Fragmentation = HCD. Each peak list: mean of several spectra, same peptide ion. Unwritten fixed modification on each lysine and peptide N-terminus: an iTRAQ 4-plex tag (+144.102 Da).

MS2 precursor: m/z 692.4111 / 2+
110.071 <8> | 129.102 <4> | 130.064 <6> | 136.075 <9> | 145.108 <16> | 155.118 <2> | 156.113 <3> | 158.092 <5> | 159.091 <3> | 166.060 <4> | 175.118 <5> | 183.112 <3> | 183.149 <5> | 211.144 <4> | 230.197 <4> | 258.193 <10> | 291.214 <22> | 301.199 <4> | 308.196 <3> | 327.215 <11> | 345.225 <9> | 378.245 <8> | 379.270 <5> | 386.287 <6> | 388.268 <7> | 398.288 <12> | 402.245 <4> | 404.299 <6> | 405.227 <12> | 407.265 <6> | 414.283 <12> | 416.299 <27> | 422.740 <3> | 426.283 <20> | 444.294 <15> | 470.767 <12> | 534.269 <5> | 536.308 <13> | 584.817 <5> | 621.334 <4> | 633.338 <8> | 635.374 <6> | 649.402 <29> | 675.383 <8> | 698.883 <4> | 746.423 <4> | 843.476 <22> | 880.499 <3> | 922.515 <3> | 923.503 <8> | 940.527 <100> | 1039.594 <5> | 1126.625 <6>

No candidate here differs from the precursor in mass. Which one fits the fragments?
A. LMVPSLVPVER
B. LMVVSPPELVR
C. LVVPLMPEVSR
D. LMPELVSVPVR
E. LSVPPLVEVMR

E, namely LSVPPLVEVMR.

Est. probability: 99%
Labelled peaks: [(175.118, "y1 +R"), (405.227, "y3 +VM"), (534.269, "y4 +E"), (633.338, "y5 +V"), (746.423, "y6 +L"), (843.476, "y7 +P"), (940.527, "y8 +P"), (470.767, "y8^2+"), (1039.594, "y9 +V"), (1126.625, "y10 +S"), (258.193, "b1 +L"), (345.225, "b2 +S"), (444.294, "b3 +V"), (158.092, "y1-NH3"), (922.515, "y8-H2O"), (923.503, "y8-NH3"), (327.215, "b2-H2O"), (426.283, "b3-H2O"), (230.197, "a1"), (416.299, "a3"), (183.149, "int(PL-CO)"), (211.144, "int(PL)"), (308.196, "int(PPL)"), (407.265, "int(VPPL)"), (536.308, "int(PPLVE)"), (635.374, "int(PPLVEV)"), (145.108, "intact tag")]